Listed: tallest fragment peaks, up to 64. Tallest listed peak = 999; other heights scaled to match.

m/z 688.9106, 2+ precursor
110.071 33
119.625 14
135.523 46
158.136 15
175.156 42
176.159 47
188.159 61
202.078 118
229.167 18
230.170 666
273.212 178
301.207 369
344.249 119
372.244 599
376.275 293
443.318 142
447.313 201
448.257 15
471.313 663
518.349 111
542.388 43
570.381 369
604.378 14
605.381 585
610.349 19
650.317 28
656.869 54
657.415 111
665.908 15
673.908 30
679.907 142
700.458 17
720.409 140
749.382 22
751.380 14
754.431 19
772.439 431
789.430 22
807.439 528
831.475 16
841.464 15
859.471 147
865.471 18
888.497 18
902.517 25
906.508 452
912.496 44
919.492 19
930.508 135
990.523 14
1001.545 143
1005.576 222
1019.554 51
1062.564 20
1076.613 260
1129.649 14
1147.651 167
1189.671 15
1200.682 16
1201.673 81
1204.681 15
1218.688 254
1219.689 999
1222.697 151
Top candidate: (+229.16)-AAVVSDSAAK(+229.16)
Posterior probability: 0.99
Modified residues: a TMT 6/10/11-plex tag on the N-terminus and a TMT 6/10/11-plex tag on K10 | Chemical formula: C54[13C]8H107N13[15N]2O19 | Calculated monoisotopic mass: 1375.8077 Da | Error: -0.7 ppm | Bonds covered: 9 of 9 | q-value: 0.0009
Ions assigned:
- whole tag, 230.170
- a1, 273.212
- b1, 301.207
- a2, 344.249
- b2, 372.244
- y1, 376.275
- a3, 443.318
- y2, 447.313
- b3, 471.313
- y3, 518.349
- a4, 542.388
- b4, 570.381
- y4, 605.381
- b5, 657.415
- precursor-H2O^2, 679.907
- y5, 720.409
- b6-H2O, 754.431
- b6, 772.439
- y6-H2O, 789.430
- y6, 807.439
- a7, 831.475
- b7-H2O, 841.464
- b7, 859.471
- y7-H2O, 888.497
- a8, 902.517
- y7, 906.508
- b8-H2O, 912.496
- b8, 930.508
- b9, 1001.545
- y8, 1005.576
- y9, 1076.613

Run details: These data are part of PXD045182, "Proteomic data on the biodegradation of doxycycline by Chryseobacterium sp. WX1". The sample analysed here came from Chryseobacterium sp. P567. The sample: strain: WX1; material: cells; time: 24 h; medium: doxycycline degradation medium. Peptides were generated by digestion with trypsin. MS2 spectra: HCD, acquired on Orbitrap Exploris 480.